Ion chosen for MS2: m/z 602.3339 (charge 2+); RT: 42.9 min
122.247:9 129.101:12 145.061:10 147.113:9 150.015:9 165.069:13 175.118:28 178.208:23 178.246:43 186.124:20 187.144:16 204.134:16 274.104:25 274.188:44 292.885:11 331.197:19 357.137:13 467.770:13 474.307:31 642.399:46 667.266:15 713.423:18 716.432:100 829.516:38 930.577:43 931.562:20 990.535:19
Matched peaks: 175.118 (y1), 274.188 (y2), 474.307 (y4), 716.432 (y6), 829.516 (y7), 145.061 (b2), 274.104 (b3), 357.137 (b4-H2O)
Ranked matches:
1) SGETLLELSVR | confident
Modifications: none
Monoisotopic mass: 1202.6507 Da
Backbone bonds with an ion: 7 of 10
Order not shown by the fragments: S1-G2, L6-E7, L8-S9

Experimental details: Material from Pyropia haitanensis was analysed. Sample conditions: material: thalli; treatment: desiccation to 5% relative water content. Proteolysis: trypsin. Instrument: Orbitrap Fusion Lumos, HCD.